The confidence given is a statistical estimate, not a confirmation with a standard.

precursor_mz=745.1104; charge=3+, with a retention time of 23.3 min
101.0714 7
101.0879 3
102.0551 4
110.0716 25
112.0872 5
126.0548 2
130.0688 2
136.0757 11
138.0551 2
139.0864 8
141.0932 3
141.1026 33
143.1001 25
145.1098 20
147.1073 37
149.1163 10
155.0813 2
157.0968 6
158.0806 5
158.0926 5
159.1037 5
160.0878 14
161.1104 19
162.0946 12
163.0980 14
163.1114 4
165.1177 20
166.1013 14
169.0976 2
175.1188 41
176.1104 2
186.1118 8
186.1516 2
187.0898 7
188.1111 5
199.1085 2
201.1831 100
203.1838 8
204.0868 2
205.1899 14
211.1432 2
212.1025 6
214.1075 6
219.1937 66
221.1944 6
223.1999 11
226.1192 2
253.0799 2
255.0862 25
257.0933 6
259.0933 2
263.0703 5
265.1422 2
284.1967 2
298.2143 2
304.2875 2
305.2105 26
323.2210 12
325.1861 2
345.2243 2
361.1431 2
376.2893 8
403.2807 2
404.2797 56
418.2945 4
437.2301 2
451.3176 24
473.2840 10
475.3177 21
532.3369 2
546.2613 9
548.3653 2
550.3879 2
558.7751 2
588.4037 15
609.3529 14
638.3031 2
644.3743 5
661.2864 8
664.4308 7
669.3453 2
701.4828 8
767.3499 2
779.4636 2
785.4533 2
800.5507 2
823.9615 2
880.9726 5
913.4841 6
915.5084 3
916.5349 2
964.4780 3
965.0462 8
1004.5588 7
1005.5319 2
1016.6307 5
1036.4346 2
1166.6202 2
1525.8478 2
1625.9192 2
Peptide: [iTRAQ8plex]-VAIIVTDGRPQDNVK[iTRAQ8plex] (confidence 0.99)
Formula: C84[13C]14H169N27[15N]2O29
Precursor mass error: +1.9 ppm
Backbone bonds with an ion: 11 of 14
Source protein: Matrilin-1 (A0A3Q1GTV3)
Organism: Acanthochromis polyacanthus
Order not fixed by the main ion series: T6-D7, G8-R9, P10-Q11
Identified fragments:
immonium Q: 101.0714
immonium R-NH3: 112.0872
tag ion: 305.2105
a1: 376.2893
b1: 404.2797
y1: 451.3176
b2: 475.3177
y2: 550.3879
b3: 588.4037
y8^2: 609.3529
y3: 664.4308
b4: 701.4828
y4: 779.4636
b12^2: 785.4533
b5: 800.5507
y14^2: 915.5084
y6: 1004.5588
b7: 1016.6307

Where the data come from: This sample is of Acanthochromis polyacanthus origin. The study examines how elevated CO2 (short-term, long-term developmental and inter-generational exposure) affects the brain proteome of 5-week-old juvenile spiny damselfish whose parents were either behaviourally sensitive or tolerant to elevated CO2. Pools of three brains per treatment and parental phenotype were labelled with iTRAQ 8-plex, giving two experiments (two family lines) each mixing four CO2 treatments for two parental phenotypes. Sample details: material: whole brain; time: juvenile, 5 weeks old; extract: protein, tryptic peptides, SCX fractionated; mixed channels: control and elevated CO2 (short-term, long-term, inter-generational) for sensitive and tolerant parental phenotypes. Protease used: trypsin. The peptides were measured on Q Exactive HF.